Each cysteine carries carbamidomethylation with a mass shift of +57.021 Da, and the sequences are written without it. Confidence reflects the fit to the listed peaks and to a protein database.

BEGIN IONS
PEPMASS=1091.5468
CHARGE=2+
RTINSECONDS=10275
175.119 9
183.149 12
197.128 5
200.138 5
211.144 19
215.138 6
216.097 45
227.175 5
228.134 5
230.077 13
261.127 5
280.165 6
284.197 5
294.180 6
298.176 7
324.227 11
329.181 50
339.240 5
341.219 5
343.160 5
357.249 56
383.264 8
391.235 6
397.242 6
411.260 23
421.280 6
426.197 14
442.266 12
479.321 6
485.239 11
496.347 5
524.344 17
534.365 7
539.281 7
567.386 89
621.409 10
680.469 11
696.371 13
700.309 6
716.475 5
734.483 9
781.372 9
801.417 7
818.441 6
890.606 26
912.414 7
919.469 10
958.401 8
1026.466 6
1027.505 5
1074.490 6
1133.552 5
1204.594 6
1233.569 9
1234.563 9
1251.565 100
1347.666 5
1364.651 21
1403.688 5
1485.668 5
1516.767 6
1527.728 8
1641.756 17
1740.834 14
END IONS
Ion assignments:
ion	m/z
y2	294.18
y6	781.37
y7	912.41
y8	1026.47
y10	1251.57
y11	1364.65
y12	1527.73
y13	1641.76
y14	1740.83
b2	216.10
b3	329.18
b4	442.27
b7	818.44
b7-NH3	801.42
NLI internal	341.22
PQNMTQ internal	700.31
Peptide candidates:
#1 TNLIVNYLPQNMTQEEFK, probability 0.99
Modified residues: none
Formula: C97H152N24O31S
Calculated monoisotopic mass: 2181.0776 Da
Precursor mass error: +0.7 ppm
Share of listed intensity explained: 37%
Backbone bonds with an ion: 11 of 17
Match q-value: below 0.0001
Protein's organism: Danio rerio

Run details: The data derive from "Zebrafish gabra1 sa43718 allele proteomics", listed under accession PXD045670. The sample comes from Danio rerio. Recorded for this sample: material: whole brain homogenate. Digestion enzyme: trypsin. What were the spectra measured on? Q Exactive.